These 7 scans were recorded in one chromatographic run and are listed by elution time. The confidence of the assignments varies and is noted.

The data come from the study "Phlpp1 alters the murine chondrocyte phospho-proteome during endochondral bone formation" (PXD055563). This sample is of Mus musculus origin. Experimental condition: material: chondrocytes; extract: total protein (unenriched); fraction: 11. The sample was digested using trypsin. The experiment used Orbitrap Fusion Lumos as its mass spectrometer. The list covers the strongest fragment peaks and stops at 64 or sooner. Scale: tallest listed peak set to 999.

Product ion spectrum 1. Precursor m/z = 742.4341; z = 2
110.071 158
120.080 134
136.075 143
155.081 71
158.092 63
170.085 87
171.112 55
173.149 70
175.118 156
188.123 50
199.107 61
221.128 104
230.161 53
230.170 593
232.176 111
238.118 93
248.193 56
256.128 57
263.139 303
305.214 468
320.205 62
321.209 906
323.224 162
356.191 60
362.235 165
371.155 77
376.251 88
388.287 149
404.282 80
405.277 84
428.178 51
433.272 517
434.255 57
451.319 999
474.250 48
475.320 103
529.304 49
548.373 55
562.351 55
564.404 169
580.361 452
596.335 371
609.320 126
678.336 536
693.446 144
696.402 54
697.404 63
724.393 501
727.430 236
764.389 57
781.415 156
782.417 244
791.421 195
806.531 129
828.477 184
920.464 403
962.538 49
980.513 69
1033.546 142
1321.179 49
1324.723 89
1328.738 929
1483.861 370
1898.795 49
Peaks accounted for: y1 = 451.319, y2 = 564.404, y3 = 693.446, y4 = 806.531, b1 = 434.255, b3 = 678.336, b4 = 791.421, b5 = 920.464, b6 = 1033.546, cleaved tag = 305.214
Suggested sequence: [TMTpro]-EDELELK[TMTpro] (confidence 0.35); or [TMTpro]-GSNDLEIK[TMTpro] (confidence 0.20); or EK[TMTpro]DNEIK[TMTpro] (confidence 0.20)
The fragments do not clearly separate these candidates.

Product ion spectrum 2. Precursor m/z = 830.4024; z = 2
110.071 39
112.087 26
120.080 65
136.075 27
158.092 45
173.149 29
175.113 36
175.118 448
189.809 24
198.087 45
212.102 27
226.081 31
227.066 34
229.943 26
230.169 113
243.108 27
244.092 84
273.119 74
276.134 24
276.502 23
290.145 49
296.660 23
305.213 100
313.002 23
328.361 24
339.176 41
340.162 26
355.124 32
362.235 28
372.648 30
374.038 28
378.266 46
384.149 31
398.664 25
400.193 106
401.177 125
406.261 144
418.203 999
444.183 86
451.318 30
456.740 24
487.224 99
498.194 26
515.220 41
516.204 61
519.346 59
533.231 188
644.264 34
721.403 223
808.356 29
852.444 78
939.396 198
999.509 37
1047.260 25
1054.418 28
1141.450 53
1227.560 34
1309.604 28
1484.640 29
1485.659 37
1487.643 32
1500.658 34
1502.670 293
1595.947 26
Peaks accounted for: y1 = 175.118, y2 = 290.145, y3 = 418.203, y4 = 533.231, y6 = 808.356, y7 = 939.396, y8 = 1054.418, y9 = 1141.450, b1 = 406.261, b2 = 519.346, b4 = 721.403, b5 = 852.444, b6 = 999.509, y1-NH3 = 158.092, y2-NH3 = 273.119, y3-H2O = 400.193, y3-NH3 = 401.177, y4-H2O = 515.220, y4-NH3 = 516.204, y5-NH3 = 644.264, a1 = 378.266, internal-QN[Deamidated] = 244.092, internal-FQ = 276.134, imm. R-NH3 = 112.087, imm. F = 120.080, cleaved tag = 305.213
Suggested sequence: [TMTpro]-TISDMFQN[Deamidated]QDR (confidence 0.99)

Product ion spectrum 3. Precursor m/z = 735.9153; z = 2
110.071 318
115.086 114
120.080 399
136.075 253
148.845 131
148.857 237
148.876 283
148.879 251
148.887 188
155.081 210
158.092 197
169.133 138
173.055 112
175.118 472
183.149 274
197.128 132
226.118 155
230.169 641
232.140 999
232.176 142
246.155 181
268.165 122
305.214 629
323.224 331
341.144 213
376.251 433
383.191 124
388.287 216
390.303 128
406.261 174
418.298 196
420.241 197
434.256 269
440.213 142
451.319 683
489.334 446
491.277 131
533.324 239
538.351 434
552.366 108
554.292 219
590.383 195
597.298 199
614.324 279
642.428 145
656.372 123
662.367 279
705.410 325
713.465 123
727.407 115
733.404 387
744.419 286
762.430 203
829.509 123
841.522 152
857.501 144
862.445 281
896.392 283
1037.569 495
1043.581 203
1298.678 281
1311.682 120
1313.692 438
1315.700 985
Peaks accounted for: y1 = 175.118, y2 = 232.140, y6 = 614.324, y7 = 727.407, y11 = 1037.569, b1 = 434.256, b2 = 491.277, b5 = 744.419, b6 = 857.501, y1-NH3 = 158.092, y6-NH3 = 597.298, a1 = 406.261, a6 = 829.509, internal-GLP = 268.165, internal-PGID = 383.191, internal-PGIDG = 440.213, cleaved tag = 305.214
Suggested sequence: [TMTpro]-EGPVGLPGIDGR (confidence 0.99)

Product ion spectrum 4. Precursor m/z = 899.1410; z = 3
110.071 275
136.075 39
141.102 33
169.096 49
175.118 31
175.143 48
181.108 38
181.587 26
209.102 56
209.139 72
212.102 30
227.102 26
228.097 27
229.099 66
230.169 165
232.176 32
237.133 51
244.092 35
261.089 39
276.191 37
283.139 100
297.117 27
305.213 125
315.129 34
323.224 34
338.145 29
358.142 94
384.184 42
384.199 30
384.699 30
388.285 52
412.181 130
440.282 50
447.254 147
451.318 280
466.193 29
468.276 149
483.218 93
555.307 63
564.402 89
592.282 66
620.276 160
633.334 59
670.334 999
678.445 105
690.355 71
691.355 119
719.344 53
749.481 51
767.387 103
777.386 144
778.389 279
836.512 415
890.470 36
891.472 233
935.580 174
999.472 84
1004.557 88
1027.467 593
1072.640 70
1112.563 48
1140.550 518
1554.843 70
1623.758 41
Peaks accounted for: y1 = 451.318, y2 = 564.402, y3 = 678.445, y4 = 749.481, y5 = 836.512, y6 = 935.580, y7 = 1072.640, y12 = 1554.843, b1 = 468.276, b2 = 555.307, b3 = 670.334, b4 = 767.387, b6 = 1027.467, b7 = 1140.550, y14-NH3(2+) = 890.470, a1 = 440.282, a6 = 999.472, a7 = 1112.563, internal-PA-CO = 141.102, internal-PA = 169.096, internal-AH-CO = 181.108, internal-AH = 209.102, internal-HV-CO = 209.139, internal-PM = 229.099, internal-HV = 237.133, internal-NE = 244.092, internal-ME = 261.089, internal-PAN = 283.139, internal-ANE-H2O = 297.117, internal-ANE = 315.129, internal-EAH = 338.145, internal-PME = 358.142, internal-PANE = 412.181, internal-PANEA = 483.218, internal-PANEAH = 620.276, imm. H = 110.071, imm. Y = 136.075, cleaved tag = 305.213
Suggested sequence: [TMTpro]-YSDPMEIPANEAHVSANLK[TMTpro] selected as M+1 (confidence 0.99)

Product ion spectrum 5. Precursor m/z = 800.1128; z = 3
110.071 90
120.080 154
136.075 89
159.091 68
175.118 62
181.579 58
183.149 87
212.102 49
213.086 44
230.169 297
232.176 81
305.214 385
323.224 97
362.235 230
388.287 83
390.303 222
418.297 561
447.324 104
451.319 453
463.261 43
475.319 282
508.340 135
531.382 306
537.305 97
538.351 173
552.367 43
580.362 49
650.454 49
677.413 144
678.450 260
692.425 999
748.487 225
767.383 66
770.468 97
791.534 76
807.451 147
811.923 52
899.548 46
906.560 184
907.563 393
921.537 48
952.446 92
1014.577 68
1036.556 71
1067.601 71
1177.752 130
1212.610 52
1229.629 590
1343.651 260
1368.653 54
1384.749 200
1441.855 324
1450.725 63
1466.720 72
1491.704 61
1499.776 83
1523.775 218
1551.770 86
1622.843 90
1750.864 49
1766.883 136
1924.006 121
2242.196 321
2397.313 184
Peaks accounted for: y1 = 451.319, y2 = 538.351, y4 = 748.487, y11 = 1499.776, y15 = 1924.006, b1 = 362.235, b2 = 475.319, b6 = 899.548, b7 = 1036.556, b11 = 1450.725, b12 = 1551.770, a2 = 447.324, a12 = 1523.775, imm. W = 159.091, cleaved tag = 305.214
Suggested sequence: [TMTpro]-GLPLVDDGGWNTVPISK[TMTpro] plus a sodium ion in place of a proton (+21.982 Da), site not determined (confidence 0.90)

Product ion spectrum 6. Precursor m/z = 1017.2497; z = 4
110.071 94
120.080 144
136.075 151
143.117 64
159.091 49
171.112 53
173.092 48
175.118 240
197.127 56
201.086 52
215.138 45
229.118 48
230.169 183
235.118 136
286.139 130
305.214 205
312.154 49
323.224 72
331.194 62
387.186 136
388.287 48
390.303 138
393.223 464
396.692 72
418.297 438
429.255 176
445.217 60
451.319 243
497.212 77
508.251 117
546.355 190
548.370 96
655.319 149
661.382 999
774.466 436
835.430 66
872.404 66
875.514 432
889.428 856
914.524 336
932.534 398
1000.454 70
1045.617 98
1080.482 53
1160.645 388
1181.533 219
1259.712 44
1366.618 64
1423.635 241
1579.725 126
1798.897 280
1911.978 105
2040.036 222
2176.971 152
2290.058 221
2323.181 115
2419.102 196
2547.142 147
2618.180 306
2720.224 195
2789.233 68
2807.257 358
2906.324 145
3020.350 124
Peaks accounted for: y1 = 175.118, y3 = 393.223, y4 = 508.251, y5 = 655.319, y6(2+) = 396.692, y7 = 889.428, y7(2+) = 445.217, y9 = 1181.533, y11 = 1366.618, y12 = 1423.635, y14 = 1579.725, y24 = 2720.224, y25 = 2807.257, y26 = 2906.324, b1 = 418.297, b2 = 546.355, b3 = 661.382, b4 = 774.466, b5 = 875.514, b6 = 932.534, b7 = 1045.617, b8 = 1160.645, b9 = 1259.712, b14 = 1798.897, b15 = 1911.978, b16 = 2040.036, y7-NH3 = 872.404, y8-H2O = 1000.454, y25-H2O = 2789.233, b6-H2O = 914.524, a1 = 390.303, internal-GL-CO = 143.117, internal-GL = 171.112, internal-TA = 173.092, internal-LT-H2O = 197.127, internal-LT = 215.138, internal-DL = 229.118, internal-PH = 235.118, internal-GLD = 286.139, internal-DLTG = 387.186, internal-PHFD = 497.212, imm. H = 110.071, imm. F = 120.080, imm. Y = 136.075, cleaved tag = 305.214
Suggested sequence: [TMTpro]-IQDLTGLDVSTAEELQVANYGVGGQYEPHFDFAR, carrying a sodium ion in place of a proton (+21.982 Da) at an undetermined site (confidence 0.90)

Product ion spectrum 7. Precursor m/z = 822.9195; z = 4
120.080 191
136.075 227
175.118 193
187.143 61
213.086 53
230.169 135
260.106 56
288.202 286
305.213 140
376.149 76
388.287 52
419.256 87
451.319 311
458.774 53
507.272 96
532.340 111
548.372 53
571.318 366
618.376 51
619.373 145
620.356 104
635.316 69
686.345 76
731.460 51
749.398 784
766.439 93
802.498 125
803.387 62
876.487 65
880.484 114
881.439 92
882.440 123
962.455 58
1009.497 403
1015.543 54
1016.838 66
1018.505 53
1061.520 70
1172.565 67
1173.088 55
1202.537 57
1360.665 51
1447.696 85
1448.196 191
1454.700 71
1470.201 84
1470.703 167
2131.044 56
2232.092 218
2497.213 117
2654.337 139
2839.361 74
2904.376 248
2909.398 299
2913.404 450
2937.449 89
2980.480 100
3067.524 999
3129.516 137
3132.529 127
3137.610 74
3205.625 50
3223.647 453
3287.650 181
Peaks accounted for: y1 = 175.118, y2 = 288.202, y5 = 635.316, b1 = 419.256, b2 = 532.340, b3 = 619.373, b4 = 766.439, b5 = 880.484, b9 = 1360.665, b17 = 2654.337, y5-CH4SO = 571.318, y6-CH4SO = 686.345, y8-CH4SO = 962.455, y9-CH4SO = 1061.520, y15-CH4SO = 2131.044, y16-CH4SO = 2232.092, b20-CH4SO = 2937.449, imm. F = 120.080, cleaved tag = 305.213
Suggested sequence: [TMTpro]-NLSFNITEDELK[TMTpro]EVFEDAM[Oxidation]EIR and a sodium ion in place of a proton (+21.982 Da), position not fixed by the fragments (confidence 0.40)